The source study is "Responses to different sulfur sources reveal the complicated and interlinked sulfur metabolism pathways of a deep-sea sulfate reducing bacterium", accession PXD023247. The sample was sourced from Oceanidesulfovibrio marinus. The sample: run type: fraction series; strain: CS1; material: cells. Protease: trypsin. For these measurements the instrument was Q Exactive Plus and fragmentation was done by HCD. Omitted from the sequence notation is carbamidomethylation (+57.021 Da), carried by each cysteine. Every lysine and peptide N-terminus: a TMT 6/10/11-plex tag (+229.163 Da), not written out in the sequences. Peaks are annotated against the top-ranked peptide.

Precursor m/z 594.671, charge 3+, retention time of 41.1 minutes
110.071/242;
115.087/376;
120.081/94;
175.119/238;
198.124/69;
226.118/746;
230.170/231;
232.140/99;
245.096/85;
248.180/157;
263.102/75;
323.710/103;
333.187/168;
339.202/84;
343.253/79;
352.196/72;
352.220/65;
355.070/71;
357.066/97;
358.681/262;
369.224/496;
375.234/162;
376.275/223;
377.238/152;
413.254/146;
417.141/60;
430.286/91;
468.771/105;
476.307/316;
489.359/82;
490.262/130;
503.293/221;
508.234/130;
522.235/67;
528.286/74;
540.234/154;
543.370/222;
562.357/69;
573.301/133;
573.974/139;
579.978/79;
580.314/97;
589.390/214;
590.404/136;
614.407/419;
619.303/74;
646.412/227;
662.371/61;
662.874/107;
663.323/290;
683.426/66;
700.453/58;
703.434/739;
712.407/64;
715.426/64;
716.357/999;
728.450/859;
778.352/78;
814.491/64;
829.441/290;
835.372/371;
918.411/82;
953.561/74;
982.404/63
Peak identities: 716.357 [y6], 728.450 [b5], 614.407 [b4], 829.441 [y7], 358.681 [y6²⁺], 175.119 [y1], 230.170 [intact tag], 543.370 [b3], 375.234 [y3], 490.262 [y4], 430.286 [b2], 339.202 [internal-PQL], 343.253 [b1], 619.303 [y5], 953.561 [b7], 700.453 [a5]
Candidate: LSLANPQLPEDVTR
Probability: 0.99
Other candidates: none
Mods: only the fixed ones | Theoretical neutral mass: 1780.9886 Da | Explained intensity: 35% | Backbone bonds with an ion: 11 of 13 | Order not shown by the fragments: P6-Q7, V12-T13
Looks chimeric with: FVIGGPM(ox)GDCGLTGR, 3+, precursor 594.63. Ions: 232.140 [y2], 333.187 [y3], 476.307 [b2], 503.293 [y5], 589.390 [b3], 646.412 [b4], 663.323 [y6], 703.434 [b5], 778.352 [y7], 835.372 [y8], 982.404 [y9]